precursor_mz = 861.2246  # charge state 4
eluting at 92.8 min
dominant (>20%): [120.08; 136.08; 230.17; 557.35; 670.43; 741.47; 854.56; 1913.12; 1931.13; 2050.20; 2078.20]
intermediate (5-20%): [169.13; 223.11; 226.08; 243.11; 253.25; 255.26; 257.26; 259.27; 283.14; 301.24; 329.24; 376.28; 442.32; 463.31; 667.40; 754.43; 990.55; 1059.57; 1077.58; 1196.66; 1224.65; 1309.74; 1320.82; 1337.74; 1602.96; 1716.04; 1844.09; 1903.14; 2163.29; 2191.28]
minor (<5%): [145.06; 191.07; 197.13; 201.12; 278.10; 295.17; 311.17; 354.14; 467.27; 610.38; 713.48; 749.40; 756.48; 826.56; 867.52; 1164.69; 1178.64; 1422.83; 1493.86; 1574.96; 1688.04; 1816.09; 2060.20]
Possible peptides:
  (+229.16)-VLDLAIPVNRPGQLQSFLLSGNQNQQSYL - almost certain
Elemental formula: C151[13C]4H250N41[15N]O46; Bond coverage: 14 of 28; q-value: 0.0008; Neutral mass: 3440.869 Da; Termini: one end was not made by the enzyme; Order not shown by the fragments: P7-R10, P11-Q13, L19-S27, Y28-L29
Fragment annotation:
| m/z | ion |
|---|---|
| 120.08 | Imm-F |
| 136.08 | Imm-Y |
| 145.06 | SG internal |
| 169.13 | PV-CO internal |
| 197.13 | PV internal |
| 201.12 | LS internal |
| 230.17 | intact tag |
| 243.11 | NQ internal |
| 283.14 | PGQ internal |
| 295.17 | y2 |
| 301.24 | a1 |
| 311.17 | PVN internal |
| 329.24 | b1 |
| 442.32 | b2 |
| 467.27 | PVNR internal |
| 557.35 | b3 |
| 670.43 | b4 |
| 713.48 | a5 |
| 741.47 | b5 |
| 826.56 | a6 |
| 854.56 | b6 |
| 1320.82 | b10 |
| 1574.96 | a13 |
| 1602.96 | b13 |
| 1688.04 | a14 |
| 1716.04 | b14 |
| 1816.09 | a15 |
| 1844.09 | b15 |
| 1903.14 | a16 |
| 1913.12 | b16-H2O |
| 1931.13 | b16 |
| 2050.20 | a17 |
| 2060.20 | b17-H2O |
| 2078.20 | b17 |
| 2163.29 | a18 |
| 2191.28 | b18 |

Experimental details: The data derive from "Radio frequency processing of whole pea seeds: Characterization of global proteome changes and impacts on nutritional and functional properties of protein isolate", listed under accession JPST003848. Taxonomy: Lathyrus oleraceus subsp. oleraceus. The sample: material: seed protein isolate. Protein cleavage by trypsin. The peptides were measured on Q Exactive.